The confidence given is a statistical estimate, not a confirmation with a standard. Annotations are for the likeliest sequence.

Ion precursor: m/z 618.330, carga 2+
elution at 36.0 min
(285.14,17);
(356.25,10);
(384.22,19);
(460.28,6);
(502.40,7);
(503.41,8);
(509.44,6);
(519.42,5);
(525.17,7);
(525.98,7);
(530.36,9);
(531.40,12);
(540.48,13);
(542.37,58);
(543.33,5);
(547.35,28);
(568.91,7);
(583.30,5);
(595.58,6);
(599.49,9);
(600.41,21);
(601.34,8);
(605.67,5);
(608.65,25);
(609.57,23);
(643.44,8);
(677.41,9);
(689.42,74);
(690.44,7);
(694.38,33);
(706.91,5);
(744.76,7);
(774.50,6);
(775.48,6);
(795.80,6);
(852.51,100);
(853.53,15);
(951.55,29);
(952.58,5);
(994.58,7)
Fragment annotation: 852.51: y(7); 689.42: y(6); 542.37: y(5); 694.38: b(6); 951.55: y(8); 547.35: b(5); 384.22: b(4); 285.14: b(3); 853.53: y(7) 13C; 540.48: y(9)^2; 356.25: a(4); 530.36: b(5)-NH3; 677.41: b(6)-NH3; 690.44: y(6) 13C; 568.91: y(10)^2; 774.50: b(7)-NH3; 519.42: a(5); 543.33: y(5) 13C; 952.58: y(8) 13C
Candidate sequences: {"VGQVYFPQAAR": "99%"}
Modifications: none | Molecular formula: C57H86N16O15 | Monoisotopic mass: 1234.6459 Da | Explained intensity: 70% | Cleavages seen: 6 of 10 | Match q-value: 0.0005 | Residues the ladder does not order: P7-R11

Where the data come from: Sample details: run type: fraction series; organism: Methanosaeta and Candidatus Velamenicoccus archaeovorus (enrichment culture); material: cells; medium: methanogenic medium with limonene as carbon source; fraction: gel slice 10. Proteins were digested with trypsin. Data were collected with CID fragmentation on LTQ Orbitrap Velos. Expect fragment mass errors of up to 0.5 m/z.